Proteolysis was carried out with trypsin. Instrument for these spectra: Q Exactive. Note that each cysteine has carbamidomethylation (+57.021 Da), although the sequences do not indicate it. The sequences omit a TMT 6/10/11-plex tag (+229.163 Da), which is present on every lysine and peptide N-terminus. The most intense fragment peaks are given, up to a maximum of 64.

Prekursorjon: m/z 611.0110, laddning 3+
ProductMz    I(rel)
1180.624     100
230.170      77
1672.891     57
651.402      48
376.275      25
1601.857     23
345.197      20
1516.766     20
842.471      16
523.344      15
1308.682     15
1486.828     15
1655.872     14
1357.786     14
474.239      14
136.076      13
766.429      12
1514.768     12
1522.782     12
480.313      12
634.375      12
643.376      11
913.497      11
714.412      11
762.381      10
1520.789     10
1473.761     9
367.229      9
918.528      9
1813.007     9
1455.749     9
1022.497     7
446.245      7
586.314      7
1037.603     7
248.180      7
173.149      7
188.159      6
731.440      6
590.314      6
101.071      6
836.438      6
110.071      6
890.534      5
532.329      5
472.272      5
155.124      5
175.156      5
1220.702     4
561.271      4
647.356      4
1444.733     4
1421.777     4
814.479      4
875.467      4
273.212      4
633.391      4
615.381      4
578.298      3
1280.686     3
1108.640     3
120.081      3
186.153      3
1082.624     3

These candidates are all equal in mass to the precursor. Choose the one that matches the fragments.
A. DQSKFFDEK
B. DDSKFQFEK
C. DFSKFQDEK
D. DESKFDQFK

D (DESKFDQFK). In terms of matched b and y ions, the counts are 4 for A, 5 for B, 4 for C and 14 for D.

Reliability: confident
Ion assignments:
101.07  imm Q
120.08  imm F
230.17  intact tag
345.20  b1+
376.28  y1+
446.25  a2+
474.24  b2+
523.34  y2+
561.27  b3+
633.39  y3-H2O+
634.38  y3-NH3+
651.40  y3+
766.43  y4+
890.53  a4+
913.50  y5+
918.53  b4+
1180.62  b6+
1280.69  a7+
1308.68  b7+
1357.79  y7+
1455.75  b8+
1486.83  y8+